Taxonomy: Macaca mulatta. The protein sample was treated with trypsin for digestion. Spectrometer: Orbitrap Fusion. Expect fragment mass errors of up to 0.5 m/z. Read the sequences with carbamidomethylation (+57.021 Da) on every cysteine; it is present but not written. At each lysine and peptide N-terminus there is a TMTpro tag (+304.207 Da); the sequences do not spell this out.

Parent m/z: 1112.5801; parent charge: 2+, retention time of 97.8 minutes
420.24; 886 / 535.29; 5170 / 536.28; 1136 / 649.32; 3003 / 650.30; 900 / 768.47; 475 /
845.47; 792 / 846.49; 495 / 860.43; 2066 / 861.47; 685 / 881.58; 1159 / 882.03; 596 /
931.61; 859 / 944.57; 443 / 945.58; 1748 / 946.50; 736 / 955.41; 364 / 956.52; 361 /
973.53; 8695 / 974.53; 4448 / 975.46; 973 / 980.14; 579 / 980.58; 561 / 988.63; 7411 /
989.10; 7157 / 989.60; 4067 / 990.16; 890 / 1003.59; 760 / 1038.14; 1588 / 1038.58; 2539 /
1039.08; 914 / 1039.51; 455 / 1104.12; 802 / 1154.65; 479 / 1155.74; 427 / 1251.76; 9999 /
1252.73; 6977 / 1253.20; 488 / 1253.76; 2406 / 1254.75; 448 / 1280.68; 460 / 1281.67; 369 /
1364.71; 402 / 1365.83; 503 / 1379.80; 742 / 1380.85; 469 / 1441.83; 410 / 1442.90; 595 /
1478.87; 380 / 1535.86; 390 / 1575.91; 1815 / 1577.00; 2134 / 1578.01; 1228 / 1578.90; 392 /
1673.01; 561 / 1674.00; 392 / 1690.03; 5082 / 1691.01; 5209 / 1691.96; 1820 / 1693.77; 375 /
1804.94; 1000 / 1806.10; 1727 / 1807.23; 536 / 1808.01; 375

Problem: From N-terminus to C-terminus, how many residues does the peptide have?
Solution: 17 residues long.

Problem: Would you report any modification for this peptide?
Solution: Modifications to report: none.

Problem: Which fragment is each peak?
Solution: 845.47 = y7, 944.57 = y8, 1154.65 = y10, 1251.76 = y11, 1364.71 = y12, 1478.87 = y13, 1575.91 = y14, 1690.03 = y15, 1804.94 = y16, 420.24 = b1, 535.29 = b2, 649.32 = b3, 860.43 = b5, 973.53 = b6, 1280.68 = b9, 1379.80 = b10, 1535.86 = b11, 768.47 = b11(2+), 881.58 = b13(2+), 988.63 = b15(2+), 1038.14 = b16(2+), 1673.01 = y15-NH3, 955.41 = b6-H2O, 945.58 = a6, 536.28 = b2+i, 650.30 = b3+i, 846.49 = y7+i, 861.47 = b5+i, 974.53 = b6+i, 1155.74 = y10+i, 1252.73 = y11+i, 1281.67 = b9+i, 1380.85 = b10+i, 1577.00 = y14+i, 1674.00 = y15-NH3+i, 1691.01 = y15+i

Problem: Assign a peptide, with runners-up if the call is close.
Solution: DDNPNLPPLVRPEVDVM, near certain

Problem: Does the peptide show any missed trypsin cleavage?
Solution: The peptide contains none.

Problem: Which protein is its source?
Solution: Albumin (ALB, Q28522), residues 123 to 139 (not unique: other genes encoding it, 1).

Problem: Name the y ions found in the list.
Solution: y7, y8, y10, y11, y12, y13, y14, y15 and y16.

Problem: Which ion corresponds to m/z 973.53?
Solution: mz=973.53; ion=b6; description=the first 6 residues (DDNPNL), charge 1+